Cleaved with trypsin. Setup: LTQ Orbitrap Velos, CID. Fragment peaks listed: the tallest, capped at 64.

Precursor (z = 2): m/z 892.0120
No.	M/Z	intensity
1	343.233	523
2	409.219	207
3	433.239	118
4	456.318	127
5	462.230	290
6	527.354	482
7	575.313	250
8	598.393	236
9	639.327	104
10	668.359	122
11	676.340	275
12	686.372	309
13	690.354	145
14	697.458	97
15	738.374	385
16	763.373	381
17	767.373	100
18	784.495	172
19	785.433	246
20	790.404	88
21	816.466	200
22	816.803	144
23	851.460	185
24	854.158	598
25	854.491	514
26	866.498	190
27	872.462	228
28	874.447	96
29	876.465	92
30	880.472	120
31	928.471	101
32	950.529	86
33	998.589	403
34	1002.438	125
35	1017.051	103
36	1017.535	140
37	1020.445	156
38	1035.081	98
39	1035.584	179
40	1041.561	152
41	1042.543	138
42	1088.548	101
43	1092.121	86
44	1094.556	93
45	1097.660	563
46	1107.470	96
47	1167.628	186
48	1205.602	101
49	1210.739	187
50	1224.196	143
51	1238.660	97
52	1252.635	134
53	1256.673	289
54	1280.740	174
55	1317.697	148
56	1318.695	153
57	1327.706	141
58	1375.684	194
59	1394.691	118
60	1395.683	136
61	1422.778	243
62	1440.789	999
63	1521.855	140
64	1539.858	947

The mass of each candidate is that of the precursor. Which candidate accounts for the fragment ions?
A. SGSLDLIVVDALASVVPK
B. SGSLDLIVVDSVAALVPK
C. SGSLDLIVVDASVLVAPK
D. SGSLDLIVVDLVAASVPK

Choice B (SGSLDLIVVDSVAALVPK). b and y ion matches: 9 for A, 15 for B, 9 for C and 9 for D.

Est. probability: 0.99
Peak labels: 343.233 is y3 | 456.318 is y4 | 527.354 is y5 | 598.393 is y6 | 668.359 is b7-H2O | 686.372 is b7 | 697.458 is y7 | 784.495 is y8 | 785.433 is b8 | 866.498 is b9-H2O | 998.589 is y10 | 1097.660 is y11 | 1167.628 is b12-H2O | 1210.739 is y12 | 1238.660 is b13-H2O | 1256.673 is b13 | 1327.706 is b14 | 1422.778 is b15-H2O | 1440.789 is b15 | 1521.855 is b16-H2O | 1539.858 is b16